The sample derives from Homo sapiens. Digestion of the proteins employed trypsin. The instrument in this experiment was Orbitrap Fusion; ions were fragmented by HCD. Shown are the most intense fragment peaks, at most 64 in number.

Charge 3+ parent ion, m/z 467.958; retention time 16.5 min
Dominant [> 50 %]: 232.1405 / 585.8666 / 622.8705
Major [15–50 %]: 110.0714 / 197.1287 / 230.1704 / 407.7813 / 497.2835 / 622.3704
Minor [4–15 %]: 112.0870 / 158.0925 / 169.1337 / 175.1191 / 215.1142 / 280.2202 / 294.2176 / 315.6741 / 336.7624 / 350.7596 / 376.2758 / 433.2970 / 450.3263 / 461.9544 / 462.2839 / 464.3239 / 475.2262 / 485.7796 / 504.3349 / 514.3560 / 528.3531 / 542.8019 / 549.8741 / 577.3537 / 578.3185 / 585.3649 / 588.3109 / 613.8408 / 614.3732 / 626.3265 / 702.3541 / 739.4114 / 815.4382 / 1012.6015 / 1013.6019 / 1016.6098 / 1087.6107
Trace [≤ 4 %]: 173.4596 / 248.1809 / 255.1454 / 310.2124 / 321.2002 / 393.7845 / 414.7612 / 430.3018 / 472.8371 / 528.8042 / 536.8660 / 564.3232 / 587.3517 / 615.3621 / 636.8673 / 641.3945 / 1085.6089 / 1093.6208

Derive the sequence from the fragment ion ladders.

The precursor, m/z 467.958 with charge state 3+, has neutral mass 1400.852 Da.

Beginning at water plus a proton (19.018), read the y ions from the C-terminus:
y1 175.1191: +156.1013 = R
y2 232.1405: +57.0214 = G
y4 475.2262: +243.0857 = a gap consistent with D + Q, or E + N, or G + W
y5 588.3109: +113.0847 = L/I
y6 702.3541: +114.0432 = N
y7 815.4382: +113.0841 = L/I
Difference between MH+ and the last y ion: 586.42 = K(+229.16) with the terminal +229.16

Together the steps give (+229.16)-K(+229.16)LNL<243.0857>GR, with each open stretch written as its mass. L is written for L/I.

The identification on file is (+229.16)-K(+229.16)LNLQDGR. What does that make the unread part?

QD weighs 243.086, for the gap of 243.0857.
The whole peptide comes to 1400.851 Da, against 1400.852 measured.

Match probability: 99%
What each peak is: imm R-NH3 (112.0870) | y1-NH3+ (158.0925) | y1+ (175.1191) | y2-NH3+ (215.1142) | tag ion (230.1704) | y2+ (232.1405) | b1++ (294.2176) | b2++ (350.7596) | b3++ (407.7813) | precursor-H2O+++ (461.9544) | precursor-NH3+++ (462.2839) | b4++ (464.3239) | y4+ (475.2262) | b5++ (528.3531) | b6-NH3++ (577.3537) | b6++ (585.8666) | y5+ (588.3109) | b7++ (614.3732) | y6+ (702.3541) | y7+ (815.4382)